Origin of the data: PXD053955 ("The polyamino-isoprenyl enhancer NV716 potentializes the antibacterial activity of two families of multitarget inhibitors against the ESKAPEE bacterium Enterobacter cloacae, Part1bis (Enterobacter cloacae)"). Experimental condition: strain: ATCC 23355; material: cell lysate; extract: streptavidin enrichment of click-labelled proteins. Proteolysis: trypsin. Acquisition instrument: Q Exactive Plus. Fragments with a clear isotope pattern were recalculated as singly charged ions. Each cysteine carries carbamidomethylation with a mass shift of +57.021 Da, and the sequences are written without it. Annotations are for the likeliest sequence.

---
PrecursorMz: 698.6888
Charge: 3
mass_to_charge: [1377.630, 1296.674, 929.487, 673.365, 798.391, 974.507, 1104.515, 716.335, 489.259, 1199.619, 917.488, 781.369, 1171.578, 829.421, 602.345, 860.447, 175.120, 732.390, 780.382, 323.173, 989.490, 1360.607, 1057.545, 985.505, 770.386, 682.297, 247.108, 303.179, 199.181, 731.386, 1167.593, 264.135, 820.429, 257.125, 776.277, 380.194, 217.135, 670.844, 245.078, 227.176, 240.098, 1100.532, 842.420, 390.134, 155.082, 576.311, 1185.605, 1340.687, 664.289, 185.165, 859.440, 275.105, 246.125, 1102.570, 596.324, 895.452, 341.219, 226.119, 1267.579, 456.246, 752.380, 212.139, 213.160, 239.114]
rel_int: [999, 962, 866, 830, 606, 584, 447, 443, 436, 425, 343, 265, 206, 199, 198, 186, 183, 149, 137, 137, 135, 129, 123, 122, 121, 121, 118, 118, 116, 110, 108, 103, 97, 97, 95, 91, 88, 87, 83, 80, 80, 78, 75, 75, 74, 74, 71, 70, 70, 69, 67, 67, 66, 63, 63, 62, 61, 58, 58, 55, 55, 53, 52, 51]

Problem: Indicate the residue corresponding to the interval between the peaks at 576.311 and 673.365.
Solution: Taking the difference yields 97.054, in agreement with proline (P), residue mass 97.053.

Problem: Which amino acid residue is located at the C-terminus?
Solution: Residue: arginine (R).

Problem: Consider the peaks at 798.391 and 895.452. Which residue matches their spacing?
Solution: Taking the difference yields 97.061, in agreement with proline (P), residue mass 97.053.

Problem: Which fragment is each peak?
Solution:
175.120  y1 +R
303.179  y2 +Q
576.311  y5 +TAT
673.365  y6 +P
820.429  y7 +F
917.488  y8 +P
974.507  y9 +G
1102.570  y10 +Q
1199.619  y11 +P
1296.674  y12 +P
798.391  b7
895.452  b8 +P
682.297  b6-NH3
780.382  b7-H2O
781.369  b7-NH3
323.173  internal-PPQ
380.194  internal-PPQG

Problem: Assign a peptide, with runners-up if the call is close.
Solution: QAQHSFVPPQGPFPTATQR 95%

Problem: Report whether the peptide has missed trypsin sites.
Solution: There are none.